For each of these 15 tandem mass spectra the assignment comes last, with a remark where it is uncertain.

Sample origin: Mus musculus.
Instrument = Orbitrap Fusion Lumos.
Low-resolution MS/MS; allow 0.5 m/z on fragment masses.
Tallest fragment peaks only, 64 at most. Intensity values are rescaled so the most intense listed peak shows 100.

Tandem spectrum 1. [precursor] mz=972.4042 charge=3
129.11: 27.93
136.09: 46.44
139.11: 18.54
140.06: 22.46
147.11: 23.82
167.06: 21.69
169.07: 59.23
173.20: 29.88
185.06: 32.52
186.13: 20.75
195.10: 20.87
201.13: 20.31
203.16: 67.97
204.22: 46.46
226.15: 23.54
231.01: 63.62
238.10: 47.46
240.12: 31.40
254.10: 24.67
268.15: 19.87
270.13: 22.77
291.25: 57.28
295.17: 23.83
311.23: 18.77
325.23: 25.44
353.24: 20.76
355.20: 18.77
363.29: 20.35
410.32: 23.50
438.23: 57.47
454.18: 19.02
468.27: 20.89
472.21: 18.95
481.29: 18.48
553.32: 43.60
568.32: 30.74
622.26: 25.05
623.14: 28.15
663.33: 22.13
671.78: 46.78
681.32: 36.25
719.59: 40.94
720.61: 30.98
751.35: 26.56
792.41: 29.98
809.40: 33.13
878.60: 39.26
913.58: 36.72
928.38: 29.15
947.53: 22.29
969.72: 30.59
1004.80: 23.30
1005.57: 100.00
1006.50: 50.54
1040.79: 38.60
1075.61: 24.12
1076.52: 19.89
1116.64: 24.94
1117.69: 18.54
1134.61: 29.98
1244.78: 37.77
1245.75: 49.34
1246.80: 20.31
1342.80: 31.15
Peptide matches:
- TEGDS(ph)PAAALS(ph)PQMHQEPVQQDFSGK: 98%
Source protein: Ankyrin-2 (Ank2, Q8C8R3) | Order not shown by the fragments: T1-E2, G3-S11, P12-Q16, P18-V19
What each peak is:
* 129.11 = y_1-H2O
* 147.11 = y_1
* 203.16 = a_2
* 204.22 = y_2
* 231.01 = b_2
* 270.13 = b_3-H2O
* 291.25 = y_3
* 438.23 = y_4
* 472.21 = b_5-H3PO4
* 553.32 = y_5
* 663.33 = y_6-H2O
* 681.32 = y_6
* 792.41 = y_7-NH3
* 809.40 = y_7
* 878.60 = y_15^2+
* 969.72 = y_17-H3PO4^2+
* 1005.57 = y_9
* 1006.50 = y_9 isotope
* 1040.79 = y_19-H3PO4^2+
* 1134.61 = y_10

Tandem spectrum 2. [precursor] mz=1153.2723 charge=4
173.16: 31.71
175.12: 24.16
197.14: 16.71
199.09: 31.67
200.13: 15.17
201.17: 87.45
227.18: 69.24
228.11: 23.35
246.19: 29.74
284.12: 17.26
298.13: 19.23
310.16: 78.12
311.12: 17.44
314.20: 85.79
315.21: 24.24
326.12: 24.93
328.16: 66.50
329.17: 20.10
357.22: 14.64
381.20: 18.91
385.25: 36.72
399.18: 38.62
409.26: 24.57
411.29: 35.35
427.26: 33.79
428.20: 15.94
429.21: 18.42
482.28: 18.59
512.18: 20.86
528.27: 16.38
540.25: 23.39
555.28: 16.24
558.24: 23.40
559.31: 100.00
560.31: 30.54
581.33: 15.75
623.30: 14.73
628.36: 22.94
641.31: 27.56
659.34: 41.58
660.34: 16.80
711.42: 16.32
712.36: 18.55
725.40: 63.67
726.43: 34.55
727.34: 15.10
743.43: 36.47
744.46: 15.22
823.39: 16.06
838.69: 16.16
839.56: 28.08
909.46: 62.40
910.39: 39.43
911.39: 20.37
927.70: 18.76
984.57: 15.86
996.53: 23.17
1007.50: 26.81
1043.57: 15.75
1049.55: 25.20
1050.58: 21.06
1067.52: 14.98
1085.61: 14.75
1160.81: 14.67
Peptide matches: none found

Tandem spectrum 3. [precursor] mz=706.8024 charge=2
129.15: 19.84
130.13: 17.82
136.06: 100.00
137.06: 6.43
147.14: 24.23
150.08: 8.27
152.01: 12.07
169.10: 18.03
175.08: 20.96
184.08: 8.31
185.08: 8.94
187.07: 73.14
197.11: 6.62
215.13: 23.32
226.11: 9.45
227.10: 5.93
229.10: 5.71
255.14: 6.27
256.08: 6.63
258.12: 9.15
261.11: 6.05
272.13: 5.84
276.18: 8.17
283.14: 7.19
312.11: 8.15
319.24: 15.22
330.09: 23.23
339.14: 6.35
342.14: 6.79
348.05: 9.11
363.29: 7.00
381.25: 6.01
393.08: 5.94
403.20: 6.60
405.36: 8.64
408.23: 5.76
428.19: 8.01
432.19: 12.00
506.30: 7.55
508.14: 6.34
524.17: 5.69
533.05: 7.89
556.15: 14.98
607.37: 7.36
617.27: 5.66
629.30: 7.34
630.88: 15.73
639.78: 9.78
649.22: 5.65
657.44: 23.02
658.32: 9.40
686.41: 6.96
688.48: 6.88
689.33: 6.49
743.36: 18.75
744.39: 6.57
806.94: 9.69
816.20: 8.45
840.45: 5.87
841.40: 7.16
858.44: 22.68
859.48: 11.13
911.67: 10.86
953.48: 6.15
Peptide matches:
- DVEGS(ph)TSPQIGDK: 40%
- DVEGST(ph)SPQIGDK: 35%
- DVEGSTS(ph)PQIGDK: 20%
Source protein: Cold shock domain-containing protein E1 (Csde1, Q91W50)
What each peak is, taking the likeliest candidate:
* 129.15 = y_1-H2O
* 147.14 = y_1
* 187.07 = a_2
* 197.11 = b_2-H2O
* 215.13 = b_2
* 319.24 = y_3
* 432.19 = y_4
* 657.44 = y_6
* 953.48 = a_9

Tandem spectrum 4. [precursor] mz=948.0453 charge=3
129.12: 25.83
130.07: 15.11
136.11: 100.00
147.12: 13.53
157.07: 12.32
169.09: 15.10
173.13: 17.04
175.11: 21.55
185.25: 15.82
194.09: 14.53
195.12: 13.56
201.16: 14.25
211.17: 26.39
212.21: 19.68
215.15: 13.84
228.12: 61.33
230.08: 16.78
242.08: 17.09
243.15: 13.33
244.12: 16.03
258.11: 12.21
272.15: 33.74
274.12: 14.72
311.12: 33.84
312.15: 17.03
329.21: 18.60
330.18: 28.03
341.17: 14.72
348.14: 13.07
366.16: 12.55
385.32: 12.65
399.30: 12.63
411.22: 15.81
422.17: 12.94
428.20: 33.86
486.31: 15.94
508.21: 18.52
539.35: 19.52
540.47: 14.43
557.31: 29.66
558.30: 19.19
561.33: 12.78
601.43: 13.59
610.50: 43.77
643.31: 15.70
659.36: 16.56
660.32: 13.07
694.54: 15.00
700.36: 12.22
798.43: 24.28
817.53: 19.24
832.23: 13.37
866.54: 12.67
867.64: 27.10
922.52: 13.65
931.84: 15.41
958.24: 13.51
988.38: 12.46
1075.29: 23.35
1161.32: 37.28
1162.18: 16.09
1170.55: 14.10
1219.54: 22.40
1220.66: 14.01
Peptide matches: no reliable match

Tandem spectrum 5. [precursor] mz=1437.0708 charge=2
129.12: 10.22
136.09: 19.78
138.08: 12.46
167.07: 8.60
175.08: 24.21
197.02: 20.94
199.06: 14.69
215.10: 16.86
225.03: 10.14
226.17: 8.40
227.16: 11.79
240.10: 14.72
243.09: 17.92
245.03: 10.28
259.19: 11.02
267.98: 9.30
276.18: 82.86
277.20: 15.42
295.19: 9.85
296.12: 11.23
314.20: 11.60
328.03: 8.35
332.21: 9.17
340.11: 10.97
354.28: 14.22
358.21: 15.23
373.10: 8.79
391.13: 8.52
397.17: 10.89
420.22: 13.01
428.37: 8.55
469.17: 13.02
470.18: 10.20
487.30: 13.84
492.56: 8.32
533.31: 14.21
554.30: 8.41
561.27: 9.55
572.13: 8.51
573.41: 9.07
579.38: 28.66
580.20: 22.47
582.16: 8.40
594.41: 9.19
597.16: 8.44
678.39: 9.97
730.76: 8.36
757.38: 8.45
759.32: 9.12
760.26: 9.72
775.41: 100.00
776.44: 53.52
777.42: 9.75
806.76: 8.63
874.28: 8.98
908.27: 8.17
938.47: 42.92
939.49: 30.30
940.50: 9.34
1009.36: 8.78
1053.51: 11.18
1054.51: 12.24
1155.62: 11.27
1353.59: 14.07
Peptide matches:
- EIEDLS(ph)QSQS(ph)PESETDYPVSTDTR: 20%
- EIEDLSQSQS(ph)PES(ph)ETDYPVSTDTR: 20%
- EIEDLSQS(ph)QS(ph)PESETDYPVSTDTR: 15%
- EIEDLSQSQS(ph)PESET(ph)DYPVSTDTR: 15%
What each peak is, taking the likeliest candidate:
* 136.09 = imm Y
* 175.08 = y_1
* 215.10 = a_2
* 225.03 = b_2-H2O
* 243.09 = b_2
* 259.19 = y_2-NH3
* 276.18 = y_2
* 354.28 = b_3-H2O
* 373.10 = y_3-H2O
* 391.13 = y_3
* 469.17 = b_4-H2O
* 487.30 = b_4
* 561.27 = y_5-H2O
* 579.38 = y_5
* 582.16 = b_5-H2O
* 678.39 = y_6
* 757.38 = y_7-H2O
* 775.41 = y_7
* 776.44 = y_7 isotope
* 938.47 = y_8
* 939.49 = y_8 isotope
* 1053.51 = y_9
* 1353.59 = y_12-NH3

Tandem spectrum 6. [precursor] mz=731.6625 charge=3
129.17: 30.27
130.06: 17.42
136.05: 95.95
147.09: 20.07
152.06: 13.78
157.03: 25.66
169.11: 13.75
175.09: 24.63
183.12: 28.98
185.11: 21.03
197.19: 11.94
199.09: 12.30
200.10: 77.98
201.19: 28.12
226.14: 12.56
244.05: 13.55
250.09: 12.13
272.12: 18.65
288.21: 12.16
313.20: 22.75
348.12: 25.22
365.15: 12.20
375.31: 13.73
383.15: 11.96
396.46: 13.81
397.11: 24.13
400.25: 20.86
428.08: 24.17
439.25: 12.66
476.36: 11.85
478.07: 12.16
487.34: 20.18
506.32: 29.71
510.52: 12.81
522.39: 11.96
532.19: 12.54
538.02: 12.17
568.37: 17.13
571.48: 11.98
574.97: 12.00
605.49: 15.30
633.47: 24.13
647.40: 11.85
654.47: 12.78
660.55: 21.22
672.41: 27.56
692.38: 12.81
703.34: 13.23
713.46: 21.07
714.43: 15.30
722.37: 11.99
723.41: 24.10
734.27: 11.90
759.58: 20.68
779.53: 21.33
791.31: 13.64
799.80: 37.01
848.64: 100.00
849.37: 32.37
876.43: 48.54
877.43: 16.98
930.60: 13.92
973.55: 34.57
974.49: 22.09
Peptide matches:
- AQLSPPSDQES(ph)PPSSETSIR: 90%
- AQLSPPS(ph)DQESPPSSETSIR: 5%
Source protein: Chloride channel protein 2 (Clcn2, Q9R0A1) | Order not shown by the fragments: A1-Q2, P5-S11, S15-E16
What each peak is, taking the likeliest candidate:
* 175.09 = y_1
* 183.12 = b_2-NH3
* 200.10 = b_2
* 288.21 = y_2
* 313.20 = b_3
* 375.31 = y_3
* 383.15 = b_4-NH3
* 400.25 = b_4
* 476.36 = y_4
* 487.34 = y_9^2+
* 692.38 = y_6
* 779.53 = y_7
* 848.64 = y_16-H3PO4^2+ or y_15^2+
* 876.43 = y_8
* 877.43 = y_8 isotope
* 973.55 = y_9
* 974.49 = y_9 isotope

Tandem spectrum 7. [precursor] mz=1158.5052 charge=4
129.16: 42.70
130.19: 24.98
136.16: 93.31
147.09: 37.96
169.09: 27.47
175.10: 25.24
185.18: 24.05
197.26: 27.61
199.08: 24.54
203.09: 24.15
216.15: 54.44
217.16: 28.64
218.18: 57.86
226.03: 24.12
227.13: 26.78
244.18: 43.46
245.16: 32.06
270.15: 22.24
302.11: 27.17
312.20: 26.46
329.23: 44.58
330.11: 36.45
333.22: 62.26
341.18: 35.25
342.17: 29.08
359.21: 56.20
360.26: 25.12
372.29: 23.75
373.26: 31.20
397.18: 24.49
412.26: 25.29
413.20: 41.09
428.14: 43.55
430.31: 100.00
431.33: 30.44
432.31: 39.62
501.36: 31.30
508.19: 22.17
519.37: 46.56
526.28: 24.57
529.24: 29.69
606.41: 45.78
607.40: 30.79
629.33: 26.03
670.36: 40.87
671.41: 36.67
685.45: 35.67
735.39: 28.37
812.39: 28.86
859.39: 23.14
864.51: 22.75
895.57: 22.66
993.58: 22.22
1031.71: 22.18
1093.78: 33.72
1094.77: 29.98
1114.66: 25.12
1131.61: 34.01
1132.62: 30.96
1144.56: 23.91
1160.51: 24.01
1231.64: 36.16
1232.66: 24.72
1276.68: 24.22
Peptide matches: no reliable match

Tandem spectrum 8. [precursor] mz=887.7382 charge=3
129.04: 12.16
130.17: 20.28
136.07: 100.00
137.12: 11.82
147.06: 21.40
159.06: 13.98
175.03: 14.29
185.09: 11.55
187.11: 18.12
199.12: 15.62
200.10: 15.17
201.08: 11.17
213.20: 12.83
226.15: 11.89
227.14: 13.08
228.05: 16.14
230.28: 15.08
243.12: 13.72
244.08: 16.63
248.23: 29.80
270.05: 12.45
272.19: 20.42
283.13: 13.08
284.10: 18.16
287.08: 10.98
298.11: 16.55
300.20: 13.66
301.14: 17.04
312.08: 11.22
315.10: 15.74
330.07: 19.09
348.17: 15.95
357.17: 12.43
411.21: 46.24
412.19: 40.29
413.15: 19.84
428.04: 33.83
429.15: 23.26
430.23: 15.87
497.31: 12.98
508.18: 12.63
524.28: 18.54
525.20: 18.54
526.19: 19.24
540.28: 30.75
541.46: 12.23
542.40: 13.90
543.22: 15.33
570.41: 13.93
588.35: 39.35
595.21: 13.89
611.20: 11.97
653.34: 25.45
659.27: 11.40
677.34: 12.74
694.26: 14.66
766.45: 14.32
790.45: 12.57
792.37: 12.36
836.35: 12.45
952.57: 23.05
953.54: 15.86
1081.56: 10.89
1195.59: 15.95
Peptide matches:
- QWNLTS(ph)PSEETLNEGEILEYTK: 75%
- QWNLT(ph)SPSEETLNEGEILEYTK: 10%
- QWNLTSPS(ph)EETLNEGEILEYTK: 5%
Source protein: Calmodulin-regulated spectrin-associated protein 2 (Camsap2, Q8C1B1)
What each peak is, taking the likeliest candidate:
* 136.07 = imm Y
* 147.06 = y_1
* 159.06 = imm W
* 248.23 = y_2
* 287.08 = a_2
* 298.11 = b_2-NH3
* 315.10 = b_2
* 411.21 = y_3
* 524.28 = b_4-H2O
* 525.20 = b_4-NH3
* 540.28 = y_4
* 541.46 = y_4 isotope
* 542.40 = b_4
* 653.34 = y_5
* 677.34 = b_11^2+
* 766.45 = y_6
* 952.57 = y_8
* 953.54 = y_8 isotope
* 1081.56 = y_9
* 1195.59 = y_10

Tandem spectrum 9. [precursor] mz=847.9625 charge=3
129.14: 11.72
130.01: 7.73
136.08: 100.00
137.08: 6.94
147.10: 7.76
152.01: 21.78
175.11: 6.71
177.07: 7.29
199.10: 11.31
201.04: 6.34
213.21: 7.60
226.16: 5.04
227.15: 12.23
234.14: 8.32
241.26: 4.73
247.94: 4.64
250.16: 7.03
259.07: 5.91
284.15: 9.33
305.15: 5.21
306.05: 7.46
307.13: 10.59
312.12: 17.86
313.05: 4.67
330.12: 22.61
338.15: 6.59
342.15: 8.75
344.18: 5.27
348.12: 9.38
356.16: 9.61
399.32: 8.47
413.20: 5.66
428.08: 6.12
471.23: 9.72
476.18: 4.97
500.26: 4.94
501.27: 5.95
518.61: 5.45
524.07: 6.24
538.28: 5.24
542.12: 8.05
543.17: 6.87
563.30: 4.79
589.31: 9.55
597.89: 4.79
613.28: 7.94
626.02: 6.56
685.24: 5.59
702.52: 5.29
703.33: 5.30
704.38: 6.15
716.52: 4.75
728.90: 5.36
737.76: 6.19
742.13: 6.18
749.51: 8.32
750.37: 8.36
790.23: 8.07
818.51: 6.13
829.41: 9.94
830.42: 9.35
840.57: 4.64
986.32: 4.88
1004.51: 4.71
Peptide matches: unknown

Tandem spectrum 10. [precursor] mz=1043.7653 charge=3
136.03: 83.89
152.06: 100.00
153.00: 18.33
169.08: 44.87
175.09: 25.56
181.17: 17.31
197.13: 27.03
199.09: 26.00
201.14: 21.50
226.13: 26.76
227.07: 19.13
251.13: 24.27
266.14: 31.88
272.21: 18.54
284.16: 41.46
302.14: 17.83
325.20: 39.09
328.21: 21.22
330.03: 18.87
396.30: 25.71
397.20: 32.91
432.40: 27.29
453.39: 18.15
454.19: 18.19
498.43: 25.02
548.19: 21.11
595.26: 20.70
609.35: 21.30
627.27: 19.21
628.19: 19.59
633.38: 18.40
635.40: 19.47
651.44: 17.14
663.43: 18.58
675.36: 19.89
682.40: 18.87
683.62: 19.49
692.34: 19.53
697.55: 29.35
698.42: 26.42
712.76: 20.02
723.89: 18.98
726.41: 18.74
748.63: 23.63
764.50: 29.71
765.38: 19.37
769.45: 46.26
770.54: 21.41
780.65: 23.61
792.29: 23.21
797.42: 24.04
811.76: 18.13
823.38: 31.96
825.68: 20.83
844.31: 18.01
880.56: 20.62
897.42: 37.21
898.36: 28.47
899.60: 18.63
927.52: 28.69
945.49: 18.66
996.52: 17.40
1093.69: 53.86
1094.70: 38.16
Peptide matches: unidentified

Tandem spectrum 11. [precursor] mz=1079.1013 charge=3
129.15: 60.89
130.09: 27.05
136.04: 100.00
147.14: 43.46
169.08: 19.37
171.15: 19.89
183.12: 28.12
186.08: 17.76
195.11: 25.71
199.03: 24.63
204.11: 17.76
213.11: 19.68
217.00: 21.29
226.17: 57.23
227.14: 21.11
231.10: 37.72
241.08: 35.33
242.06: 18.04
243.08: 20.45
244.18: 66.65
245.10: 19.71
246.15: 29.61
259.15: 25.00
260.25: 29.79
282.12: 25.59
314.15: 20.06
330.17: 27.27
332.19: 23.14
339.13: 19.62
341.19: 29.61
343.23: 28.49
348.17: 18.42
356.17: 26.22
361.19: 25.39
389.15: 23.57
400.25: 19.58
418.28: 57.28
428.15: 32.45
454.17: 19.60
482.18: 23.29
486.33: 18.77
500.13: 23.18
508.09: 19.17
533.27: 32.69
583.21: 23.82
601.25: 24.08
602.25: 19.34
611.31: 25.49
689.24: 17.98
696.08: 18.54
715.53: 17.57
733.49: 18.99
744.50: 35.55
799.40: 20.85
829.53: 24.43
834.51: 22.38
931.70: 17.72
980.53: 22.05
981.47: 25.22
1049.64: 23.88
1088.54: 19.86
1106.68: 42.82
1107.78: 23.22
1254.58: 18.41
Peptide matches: none found

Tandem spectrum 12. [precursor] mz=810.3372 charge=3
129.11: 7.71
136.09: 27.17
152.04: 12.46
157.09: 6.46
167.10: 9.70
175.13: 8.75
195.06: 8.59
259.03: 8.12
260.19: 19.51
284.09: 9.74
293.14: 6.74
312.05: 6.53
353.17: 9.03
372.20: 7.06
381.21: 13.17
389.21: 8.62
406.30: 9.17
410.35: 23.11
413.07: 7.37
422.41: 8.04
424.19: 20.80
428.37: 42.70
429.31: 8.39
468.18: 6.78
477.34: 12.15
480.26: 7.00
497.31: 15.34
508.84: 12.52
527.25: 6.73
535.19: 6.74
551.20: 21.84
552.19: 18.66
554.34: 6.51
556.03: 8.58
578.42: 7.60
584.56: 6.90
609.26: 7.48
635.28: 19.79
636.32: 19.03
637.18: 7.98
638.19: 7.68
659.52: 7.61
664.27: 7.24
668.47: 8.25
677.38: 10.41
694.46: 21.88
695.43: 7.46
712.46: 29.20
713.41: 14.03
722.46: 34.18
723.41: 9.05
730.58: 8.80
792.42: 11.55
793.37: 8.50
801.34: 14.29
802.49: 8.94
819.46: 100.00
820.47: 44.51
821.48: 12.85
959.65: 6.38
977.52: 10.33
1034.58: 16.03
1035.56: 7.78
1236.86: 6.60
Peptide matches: unidentified

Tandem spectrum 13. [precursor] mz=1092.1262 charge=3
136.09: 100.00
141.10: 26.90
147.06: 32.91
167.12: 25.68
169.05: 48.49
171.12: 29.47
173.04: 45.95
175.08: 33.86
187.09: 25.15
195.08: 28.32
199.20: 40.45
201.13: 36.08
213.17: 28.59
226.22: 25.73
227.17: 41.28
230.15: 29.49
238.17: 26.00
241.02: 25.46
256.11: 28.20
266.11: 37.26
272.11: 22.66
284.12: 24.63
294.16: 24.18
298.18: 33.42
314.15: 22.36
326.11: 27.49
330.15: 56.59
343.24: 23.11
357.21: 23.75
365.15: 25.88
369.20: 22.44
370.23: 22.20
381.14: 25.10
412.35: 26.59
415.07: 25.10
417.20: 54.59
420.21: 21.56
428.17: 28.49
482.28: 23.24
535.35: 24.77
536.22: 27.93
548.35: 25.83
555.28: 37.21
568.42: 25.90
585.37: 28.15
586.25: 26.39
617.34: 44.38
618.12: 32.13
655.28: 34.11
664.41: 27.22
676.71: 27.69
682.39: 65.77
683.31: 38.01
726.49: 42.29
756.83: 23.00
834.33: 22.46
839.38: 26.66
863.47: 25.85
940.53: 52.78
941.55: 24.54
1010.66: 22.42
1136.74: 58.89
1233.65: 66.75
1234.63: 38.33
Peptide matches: unassigned

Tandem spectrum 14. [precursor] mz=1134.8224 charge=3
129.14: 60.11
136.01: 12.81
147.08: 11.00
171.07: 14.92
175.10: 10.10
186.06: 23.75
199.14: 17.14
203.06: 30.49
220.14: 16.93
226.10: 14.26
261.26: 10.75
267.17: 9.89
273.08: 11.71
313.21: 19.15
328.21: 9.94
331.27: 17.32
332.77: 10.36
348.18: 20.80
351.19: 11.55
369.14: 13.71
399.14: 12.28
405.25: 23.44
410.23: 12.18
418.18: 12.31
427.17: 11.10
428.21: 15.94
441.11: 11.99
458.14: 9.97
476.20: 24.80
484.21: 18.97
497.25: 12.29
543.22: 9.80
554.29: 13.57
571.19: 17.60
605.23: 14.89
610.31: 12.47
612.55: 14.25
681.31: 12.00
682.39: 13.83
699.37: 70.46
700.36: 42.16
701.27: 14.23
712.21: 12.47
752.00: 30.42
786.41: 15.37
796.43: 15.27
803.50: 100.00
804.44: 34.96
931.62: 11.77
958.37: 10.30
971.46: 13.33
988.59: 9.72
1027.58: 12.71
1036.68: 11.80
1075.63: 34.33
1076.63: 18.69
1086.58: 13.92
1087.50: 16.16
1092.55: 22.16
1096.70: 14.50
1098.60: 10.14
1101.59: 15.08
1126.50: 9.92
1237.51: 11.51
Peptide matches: unassigned

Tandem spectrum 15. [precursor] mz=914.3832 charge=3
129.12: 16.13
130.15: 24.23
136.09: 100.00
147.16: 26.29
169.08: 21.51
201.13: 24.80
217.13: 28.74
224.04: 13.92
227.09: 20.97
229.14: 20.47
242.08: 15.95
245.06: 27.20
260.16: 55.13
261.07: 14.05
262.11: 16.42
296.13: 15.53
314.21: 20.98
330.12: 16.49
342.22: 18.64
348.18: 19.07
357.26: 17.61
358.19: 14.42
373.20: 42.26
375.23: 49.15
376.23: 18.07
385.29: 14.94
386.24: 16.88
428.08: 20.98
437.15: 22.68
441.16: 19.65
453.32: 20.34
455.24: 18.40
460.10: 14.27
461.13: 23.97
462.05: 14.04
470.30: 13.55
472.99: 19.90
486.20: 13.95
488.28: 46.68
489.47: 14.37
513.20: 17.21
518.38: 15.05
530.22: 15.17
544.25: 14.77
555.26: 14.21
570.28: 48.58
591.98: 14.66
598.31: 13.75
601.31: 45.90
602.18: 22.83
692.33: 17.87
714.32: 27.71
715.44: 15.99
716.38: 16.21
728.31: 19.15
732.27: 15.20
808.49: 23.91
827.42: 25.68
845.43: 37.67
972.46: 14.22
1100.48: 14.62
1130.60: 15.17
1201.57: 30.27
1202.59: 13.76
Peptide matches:
- EGSPGSGSS(ph)PFQLMAS(ph)SEEDIIDLK: 40%
- EGSPGSGSS(ph)PFQLMASS(ph)EEDIIDLK: 20%
- EGS(ph)PGSGSSPFQLMAS(ph)SEEDIIDLK: 10%
- EGSPGSGS(ph)SPFQLMAS(ph)SEEDIIDLK: 10%
What each peak is, taking the likeliest candidate:
* 129.12 = y_1-H2O
* 147.16 = y_1
* 169.08 = b_2-H2O
* 260.16 = y_2
* 375.23 = y_3
* 376.23 = y_3 isotope
* 428.08 = b_5
* 470.30 = y_4-H2O
* 488.28 = y_4
* 489.47 = y_4 isotope
* 544.25 = a_7
* 601.31 = y_5
* 602.18 = y_5 isotope
* 716.38 = y_6
* 728.31 = b_9-H3PO4
* 827.42 = y_7-H2O or y_14-H2O^2+
* 845.43 = y_7
* 972.46 = b_11-H3PO4
* 1100.48 = b_12-H3PO4
* 1130.60 = y_10-H3PO4
* 1201.57 = y_11-H3PO4
* 1202.59 = y_11-H3PO4 isotope